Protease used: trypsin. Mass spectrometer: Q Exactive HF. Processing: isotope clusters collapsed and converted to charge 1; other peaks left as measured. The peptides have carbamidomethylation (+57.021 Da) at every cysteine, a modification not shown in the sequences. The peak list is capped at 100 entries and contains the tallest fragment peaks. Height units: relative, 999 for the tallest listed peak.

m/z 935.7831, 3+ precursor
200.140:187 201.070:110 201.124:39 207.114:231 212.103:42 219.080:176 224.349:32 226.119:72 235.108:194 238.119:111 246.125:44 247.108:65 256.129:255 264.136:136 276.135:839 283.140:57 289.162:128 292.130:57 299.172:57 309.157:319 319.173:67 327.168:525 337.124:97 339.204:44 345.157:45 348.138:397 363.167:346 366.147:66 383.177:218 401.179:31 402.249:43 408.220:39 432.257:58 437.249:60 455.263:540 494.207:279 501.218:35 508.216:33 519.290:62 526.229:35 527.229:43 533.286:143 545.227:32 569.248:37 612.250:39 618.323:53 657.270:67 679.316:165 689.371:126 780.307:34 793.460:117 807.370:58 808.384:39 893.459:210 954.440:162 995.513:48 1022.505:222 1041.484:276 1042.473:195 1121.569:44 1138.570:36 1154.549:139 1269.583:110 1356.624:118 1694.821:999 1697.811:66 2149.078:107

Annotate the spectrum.
319.173 → y3
432.257 → y4
519.290 → y5
679.316 → y6
807.370 → y7
954.440 → y8
1041.484 → y9
1154.549 → y10
1269.583 → y11
1356.624 → y12
1694.821 → y15
2149.078 → y20
219.080 → b2
366.147 → b3
494.207 → b4
657.270 → b5
201.070 → b2-H2O
348.138 → b3-H2O
238.119 → int. PGT-H2O
256.129 → int. PGT
327.168 → int. PGTA
339.204 → int. PQI
345.157 → int. SFQ-H2O
363.167 → int. SFQ
455.263 → int. PGTAK
526.229 → int. SFQY

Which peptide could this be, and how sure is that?
1. MSFQYPGTAKPQISDISFQCSLGSR, probability 99%

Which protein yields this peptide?
Elongation factor 3 (SMACR_03040, A0A8S8ZNZ7), residues 684 to 708.

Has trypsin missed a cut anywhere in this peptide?
No missed sites.

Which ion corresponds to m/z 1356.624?
The peak at m/z 1356.624 comes from y12, that is, the last 12 residues (SDISFQCSLGSR), charge 1+.